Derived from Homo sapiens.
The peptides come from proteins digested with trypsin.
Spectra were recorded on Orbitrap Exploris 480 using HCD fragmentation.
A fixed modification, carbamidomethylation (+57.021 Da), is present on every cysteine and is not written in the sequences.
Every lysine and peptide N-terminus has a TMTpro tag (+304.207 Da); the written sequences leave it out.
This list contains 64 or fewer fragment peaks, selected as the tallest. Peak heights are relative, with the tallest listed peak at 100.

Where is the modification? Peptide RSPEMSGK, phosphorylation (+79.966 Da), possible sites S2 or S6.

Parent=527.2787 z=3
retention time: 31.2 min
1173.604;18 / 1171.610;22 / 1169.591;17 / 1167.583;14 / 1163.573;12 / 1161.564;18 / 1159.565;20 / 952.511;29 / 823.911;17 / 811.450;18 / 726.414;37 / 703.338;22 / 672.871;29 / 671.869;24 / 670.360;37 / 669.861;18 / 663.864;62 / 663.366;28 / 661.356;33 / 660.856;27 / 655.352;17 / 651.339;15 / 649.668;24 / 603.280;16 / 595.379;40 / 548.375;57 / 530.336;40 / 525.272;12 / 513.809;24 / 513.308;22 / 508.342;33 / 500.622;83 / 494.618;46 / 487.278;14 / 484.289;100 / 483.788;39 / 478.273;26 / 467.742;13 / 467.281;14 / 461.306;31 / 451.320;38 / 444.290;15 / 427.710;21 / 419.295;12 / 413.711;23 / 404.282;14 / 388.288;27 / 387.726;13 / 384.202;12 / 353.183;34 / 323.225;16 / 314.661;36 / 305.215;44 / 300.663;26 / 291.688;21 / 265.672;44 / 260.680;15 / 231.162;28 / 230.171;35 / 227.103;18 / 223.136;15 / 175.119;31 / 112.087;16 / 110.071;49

S2 bears the modification, and the peptide is RS(ph)PEMSGK. The evidence from b2++ at 314.661, y3 at 595.379 and y4 at 726.414 fits S2 and not S6.

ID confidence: 99%
Fragment annotation: y1 (451.320) | y2 (508.342) | y3 (595.379) | y4 (726.414) | y6 (952.511) | b1++ (231.162) | b2++ (314.661) | b4++ (427.710) | b2-H3PO4 (530.336) | b2-H3PO4++ (265.672) | precursor-H3PO4+++ (494.618) | immonium R-NH3 (112.087) | whole tag (305.215)